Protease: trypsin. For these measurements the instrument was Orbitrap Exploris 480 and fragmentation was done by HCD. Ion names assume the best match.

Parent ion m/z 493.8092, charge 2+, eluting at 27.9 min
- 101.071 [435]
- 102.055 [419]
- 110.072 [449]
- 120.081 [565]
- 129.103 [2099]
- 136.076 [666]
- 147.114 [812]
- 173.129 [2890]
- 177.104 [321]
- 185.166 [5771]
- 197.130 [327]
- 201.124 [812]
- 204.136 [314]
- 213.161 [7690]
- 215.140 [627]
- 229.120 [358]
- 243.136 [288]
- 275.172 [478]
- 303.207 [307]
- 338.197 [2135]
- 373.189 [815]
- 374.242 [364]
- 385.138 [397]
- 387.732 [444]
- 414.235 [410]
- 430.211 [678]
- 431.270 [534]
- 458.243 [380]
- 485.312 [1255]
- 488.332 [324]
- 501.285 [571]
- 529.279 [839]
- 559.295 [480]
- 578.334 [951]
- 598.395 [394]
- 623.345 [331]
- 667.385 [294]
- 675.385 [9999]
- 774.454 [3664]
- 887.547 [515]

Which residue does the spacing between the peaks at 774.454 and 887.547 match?
Here the gap is 113.093, a match for leucine or isoleucine (L/I) with its residue mass of 113.084.

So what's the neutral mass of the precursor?
With 1.00728 as the proton mass, (m/z − 1.00728) × 2 = 985.604 Da.

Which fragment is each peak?
Q immonium: 101.071
F immonium: 120.081
y(1)-H2O: 129.103
y(1): 147.114
a(2): 185.166
int VP: 197.130
b(2): 213.161
y(3): 303.207
y(6)++: 338.197
int PFQ: 373.189
y(7)++: 387.732
y(4)-NH3: 414.235
int PFQG: 430.211
int PFQGV: 529.279
y(5): 578.334
b(6)-NH3: 667.385
y(6): 675.385
y(7): 774.454
y(8): 887.547

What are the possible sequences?
1) VLVPFQGVK, probability 99%

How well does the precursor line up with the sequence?
Calculated m/z 493.8053 implies an error of +7.9 ppm.

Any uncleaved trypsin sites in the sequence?
None present.

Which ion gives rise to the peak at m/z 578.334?
The ion y(5) gives the peak at m/z 578.334; it corresponds to the last 5 residues (FQGVK), charge 1+.